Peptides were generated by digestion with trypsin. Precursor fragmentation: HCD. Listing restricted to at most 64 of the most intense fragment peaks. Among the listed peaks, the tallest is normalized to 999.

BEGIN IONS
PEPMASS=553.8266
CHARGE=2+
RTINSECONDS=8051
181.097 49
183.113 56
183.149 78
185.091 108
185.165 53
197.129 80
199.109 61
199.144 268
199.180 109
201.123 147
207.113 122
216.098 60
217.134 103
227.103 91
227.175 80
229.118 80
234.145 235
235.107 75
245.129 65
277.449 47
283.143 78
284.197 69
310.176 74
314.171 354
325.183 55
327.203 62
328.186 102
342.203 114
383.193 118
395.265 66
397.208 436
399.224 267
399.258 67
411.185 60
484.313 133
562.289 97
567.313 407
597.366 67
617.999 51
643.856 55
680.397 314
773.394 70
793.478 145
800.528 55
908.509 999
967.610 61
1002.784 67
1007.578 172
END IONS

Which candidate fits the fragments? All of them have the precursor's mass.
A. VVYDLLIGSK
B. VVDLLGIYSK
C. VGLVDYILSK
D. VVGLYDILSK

The peptide is VVDLLGIYSK (B). Tally of matched b and y ions: 4 for A, 10 for B, 2 for C and 4 for D.

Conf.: 0.99
Peak identities: y8 908.509, y3 397.208, y5 567.313, b3 314.171, y6 680.397, b2 199.144, internal-DLLG 399.224, y2 234.145, y9 1007.578, internal-DL-CO 201.123, y7 793.478, internal-DLL 342.203, internal-LL-CO 199.180, internal-VDL 328.186, internal-LL 227.175, internal-DL 229.118, internal-LLG 284.197, b6 597.366